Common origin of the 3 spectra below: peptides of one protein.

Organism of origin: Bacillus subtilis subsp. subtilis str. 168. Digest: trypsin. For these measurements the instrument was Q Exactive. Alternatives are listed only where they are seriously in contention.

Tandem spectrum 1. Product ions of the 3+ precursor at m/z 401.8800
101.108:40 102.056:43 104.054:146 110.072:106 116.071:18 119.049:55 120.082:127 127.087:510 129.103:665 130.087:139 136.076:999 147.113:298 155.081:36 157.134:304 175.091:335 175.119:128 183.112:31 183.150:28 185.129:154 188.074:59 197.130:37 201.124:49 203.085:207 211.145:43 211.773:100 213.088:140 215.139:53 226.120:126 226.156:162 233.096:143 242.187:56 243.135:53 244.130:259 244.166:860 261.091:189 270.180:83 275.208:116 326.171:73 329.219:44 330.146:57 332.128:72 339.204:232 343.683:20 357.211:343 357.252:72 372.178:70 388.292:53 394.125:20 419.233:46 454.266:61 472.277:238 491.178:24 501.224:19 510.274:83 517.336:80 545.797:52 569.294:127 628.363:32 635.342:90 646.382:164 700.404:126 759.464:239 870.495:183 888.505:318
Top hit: DKLPDYDLPK (0.99)
Fragment annotation: 101.11: imm(K); 129.10: y1-18; 130.09: y1-17; 136.08: imm(Y); 147.11: y1; 226.12: b2-18; 226.16: y2-18; 244.13: b2; 244.17: y2; 326.17: int(LPD); 329.22: a3; 339.20: b3-18; 357.21: b3; 357.25: y3; 394.13: int(DYD); 454.27: b4; 472.28: y4; 491.18: int(PDYD); 569.29: b5; 635.34: y5

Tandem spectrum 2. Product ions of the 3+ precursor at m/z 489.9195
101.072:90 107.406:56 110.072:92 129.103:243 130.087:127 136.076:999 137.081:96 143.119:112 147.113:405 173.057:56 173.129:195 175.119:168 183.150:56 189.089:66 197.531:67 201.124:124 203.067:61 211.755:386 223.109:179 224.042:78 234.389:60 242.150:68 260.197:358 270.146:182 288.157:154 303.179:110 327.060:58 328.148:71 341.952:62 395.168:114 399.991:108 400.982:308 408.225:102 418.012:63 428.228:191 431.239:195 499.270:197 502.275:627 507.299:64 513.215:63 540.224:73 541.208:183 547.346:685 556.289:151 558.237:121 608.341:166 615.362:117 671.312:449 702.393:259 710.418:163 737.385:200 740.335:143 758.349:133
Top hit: ARAEAGDSYSSILK (0.99)
Fragment annotation: 129.10: y1-18; 130.09: y1-17; 136.08: imm(Y); 137.08: imm(Y) isotope; 147.11: y1; 173.06: int(GD); 173.13: int(SI-28); 201.12: int(SI); 203.07: int(DS); 260.20: y2; 270.15: int(SSI-18); 288.16: int(SSI); 428.23: b4; 499.27: b5; 547.35: y5; 556.29: b6; 671.31: b7; 710.42: y6; 740.34: b8-18; 758.35: b8

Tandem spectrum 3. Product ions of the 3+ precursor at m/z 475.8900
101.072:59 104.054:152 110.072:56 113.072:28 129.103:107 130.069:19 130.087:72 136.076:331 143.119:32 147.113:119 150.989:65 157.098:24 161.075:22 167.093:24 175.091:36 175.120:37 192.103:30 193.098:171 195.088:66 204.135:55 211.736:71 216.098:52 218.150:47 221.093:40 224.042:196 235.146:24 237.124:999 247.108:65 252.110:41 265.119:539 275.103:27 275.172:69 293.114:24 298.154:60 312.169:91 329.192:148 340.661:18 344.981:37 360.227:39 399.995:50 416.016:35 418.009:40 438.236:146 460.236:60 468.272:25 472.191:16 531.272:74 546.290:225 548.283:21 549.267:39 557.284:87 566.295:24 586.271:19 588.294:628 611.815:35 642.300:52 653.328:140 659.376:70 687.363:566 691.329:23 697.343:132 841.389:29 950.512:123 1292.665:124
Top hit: GYGHGIGMSQYGAK (0.99)
Fragment annotation: 101.07: imm(Q); 104.05: imm(M); 110.07: imm(H); 129.10: y1-18; 130.09: y1-17; 136.08: imm(Y); 147.11: y1; 193.10: a2; 218.15: y2; 221.09: b2; 252.11: int(GHG); 275.17: y3; 438.24: y4; 472.19: b5; 549.27: y5-17; 566.30: y5; 642.30: b7; 653.33: y6; 841.39: y8

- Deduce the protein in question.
  Amidase enhancer (lytB, Q02113).

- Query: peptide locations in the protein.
  DKLPDYDLPK (216-225), GYGHGIGMSQYGAK (667-680), ARAEAGDSYSSILK (681-694).

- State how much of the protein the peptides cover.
  Of the 705 residues in the protein, the peptides cover 38, or 5%.